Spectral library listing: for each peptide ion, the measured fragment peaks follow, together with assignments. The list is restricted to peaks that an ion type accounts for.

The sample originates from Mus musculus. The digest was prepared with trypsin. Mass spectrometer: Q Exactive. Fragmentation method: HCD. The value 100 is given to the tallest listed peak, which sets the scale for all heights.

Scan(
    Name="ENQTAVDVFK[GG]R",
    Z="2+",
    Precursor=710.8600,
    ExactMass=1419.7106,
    ions=[(101.071,35,"imm Q"),(102.055,22,"a1"),(120.081,98,"imm F"),(175.119,30,"y1"),(226.081,28,"b2-H2O"),(243.108,20,"int NQ"),(564.326,25,"y3"),(663.396,31,"y4"),(778.415,100,"y5"),(877.482,67,"y6"),(948.517,65,"y7"),(1049.555,73,"y8")]
)
How sure: 0.99

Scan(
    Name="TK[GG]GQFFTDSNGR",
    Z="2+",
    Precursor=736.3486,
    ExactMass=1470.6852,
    ions=[(175.119,5,"y1"),(344.192,32,"b2"),(433.220,15,"y4"),(649.286,26,"y6"),(727.334,8,"precursor-H2O++"),(727.833,12,"precursor-NH3++"),(796.354,28,"y7"),(943.423,36,"y8"),(1071.475,7,"y9"),(1128.508,100,"y10")]
)
How sure: 0.99

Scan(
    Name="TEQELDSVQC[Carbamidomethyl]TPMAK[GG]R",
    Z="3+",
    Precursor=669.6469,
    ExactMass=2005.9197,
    ions=[(175.119,10,"y1"),(203.102,20,"a2"),(231.097,11,"b2"),(358.696,28,"y5++"),(359.158,6,"b3"),(488.288,7,"y3"),(544.254,7,"y8-H2O++"),(619.330,7,"y4"),(716.389,100,"y5"),(817.436,25,"y6"),(977.456,20,"y7")]
)
How sure: 0.99

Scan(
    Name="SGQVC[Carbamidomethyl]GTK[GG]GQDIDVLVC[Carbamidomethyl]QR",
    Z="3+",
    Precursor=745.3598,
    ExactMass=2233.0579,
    ions=[(175.119,11,"y1"),(186.087,12,"int GQ"),(201.124,6,"int DI-CO"),(228.134,4,"int QV"),(229.118,4,"int DI"),(245.124,5,"a3"),(260.106,6,"int VC[Carbamidomethyl]"),(273.119,82,"b3"),(303.176,7,"y2"),(328.186,4,"int IDV"),(344.145,4,"int DID"),(344.193,14,"a4"),(355.162,5,"b4-NH3"),(372.188,27,"b4"),(383.203,5,"int GTK[GG]-H2O"),(401.215,6,"int GTK[GG]"),(428.224,5,"int K[GG]GQ"),(446.184,6,"y3-NH3"),(463.208,54,"y3"),(532.219,9,"b5"),(545.245,4,"y4-NH3"),(561.245,8,"int C[Carbamidomethyl]GTK[GG]"),(562.277,76,"y4"),(616.769,10,"b11++"),(672.281,4,"b7-H2O"),(675.360,86,"y5"),(690.292,4,"b7"),(730.821,6,"b13++"),(771.357,5,"b14-H2O++"),(772.894,7,"y12++"),(774.429,46,"y6"),(814.407,5,"y13-H2O++"),(872.425,5,"y7-NH3"),(889.456,100,"y7"),(914.417,4,"b8-H2O"),(915.406,4,"b8-NH3"),(922.937,6,"y15-H2O++"),(923.433,7,"y15-NH3++"),(931.946,12,"y15++"),(981.485,4,"y16++"),(1002.538,21,"y8"),(1117.568,30,"y9"),(1232.538,7,"b11"),(1245.636,6,"y10"),(1302.644,24,"y11")]
)
How sure: 0.99

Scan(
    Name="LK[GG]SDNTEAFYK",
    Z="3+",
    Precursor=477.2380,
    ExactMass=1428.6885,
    ions=[(102.055,51,"imm E"),(120.081,81,"imm F"),(129.102,100,"y1-H2O"),(130.086,33,"y1-NH3"),(136.076,85,"imm Y"),(147.113,62,"y1"),(191.119,8,"int AF-CO"),(219.112,8,"int AF"),(292.166,6,"y2-H2O"),(310.176,65,"y2"),(356.230,24,"b2"),(442.710,9,"b7-H2O++"),(457.244,24,"y3"),(528.283,90,"y4"),(558.294,7,"b4"),(639.313,7,"y5-H2O"),(657.323,38,"y5"),(773.375,8,"b6")]
)
How sure: 0.99

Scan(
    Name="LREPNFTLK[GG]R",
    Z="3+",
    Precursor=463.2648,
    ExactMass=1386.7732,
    ions=[(102.055,4,"imm E"),(120.081,100,"imm F"),(175.119,21,"y1"),(249.122,2,"int FT"),(253.166,5,"b2-NH3"),(270.191,4,"b2"),(305.667,7,"b5++"),(399.238,10,"b3"),(417.257,17,"y2"),(457.259,4,"precursor-H2O+++"),(513.314,5,"y3-NH3"),(530.341,33,"y3"),(582.335,5,"a5"),(610.330,36,"b5"),(631.389,33,"y4"),(729.402,5,"a6"),(757.397,9,"b6"),(778.457,10,"y5")]
)
How sure: 0.99